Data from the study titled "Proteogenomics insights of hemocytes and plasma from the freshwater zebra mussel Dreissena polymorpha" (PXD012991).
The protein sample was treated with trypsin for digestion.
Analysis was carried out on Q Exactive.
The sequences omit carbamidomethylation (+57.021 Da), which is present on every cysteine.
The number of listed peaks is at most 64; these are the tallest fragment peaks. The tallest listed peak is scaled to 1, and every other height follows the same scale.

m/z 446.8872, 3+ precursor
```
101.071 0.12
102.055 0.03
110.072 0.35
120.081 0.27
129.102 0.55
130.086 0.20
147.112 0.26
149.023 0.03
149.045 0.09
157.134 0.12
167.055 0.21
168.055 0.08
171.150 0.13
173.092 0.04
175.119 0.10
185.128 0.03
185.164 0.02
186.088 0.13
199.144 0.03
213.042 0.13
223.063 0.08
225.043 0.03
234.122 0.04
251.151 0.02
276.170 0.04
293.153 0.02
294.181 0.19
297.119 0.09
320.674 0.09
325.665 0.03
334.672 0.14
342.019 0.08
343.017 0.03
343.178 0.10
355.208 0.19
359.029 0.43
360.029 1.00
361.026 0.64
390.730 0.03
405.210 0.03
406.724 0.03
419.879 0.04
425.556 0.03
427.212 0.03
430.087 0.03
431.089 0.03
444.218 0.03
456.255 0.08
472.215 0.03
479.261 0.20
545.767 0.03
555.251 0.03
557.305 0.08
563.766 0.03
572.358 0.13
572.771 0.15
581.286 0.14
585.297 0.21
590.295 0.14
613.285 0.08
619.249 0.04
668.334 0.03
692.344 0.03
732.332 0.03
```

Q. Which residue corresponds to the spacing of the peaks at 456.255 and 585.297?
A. Gap of 129.042 observed, consistent with residue mass 129.043 for glutamate (E).

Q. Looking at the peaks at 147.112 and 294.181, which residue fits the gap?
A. The gap equals 147.069 and corresponds to phenylalanine (F), which has a residue mass of 147.068.

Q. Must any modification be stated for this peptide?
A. Yes, the peptide is modified: oxidation on M6.

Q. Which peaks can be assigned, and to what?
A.
* 147.112 = y1 +K
* 294.181 = y2 +F
* 479.261 = y4 +GQ
* 613.285 = y10^2
* 185.128 = b2 +LA
* 456.255 = b4 +RD
* 585.297 = b5 +E
* 293.153 = b5^2
* 732.332 = b6 +M[Oxidation]
* 129.102 = y1-H2O
* 130.086 = y1-NH3
* 276.170 = y2-H2O
* 405.210 = y3-NH3
* 590.295 = y5-NH3
* 581.286 = y10-CH4SO^2
* 668.334 = b6-CH4SO
* 157.134 = a2
* 557.305 = a5
* 425.556 = precursor-CH4SO^3
* 472.215 = ARDE internal
* 101.071 = imm(Q)
* 102.055 = imm(E)
* 120.081 = imm(F)

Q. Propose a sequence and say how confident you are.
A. LARDEM[Oxidation]QGQFK 99%

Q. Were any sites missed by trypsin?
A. It contains 1, located after R3.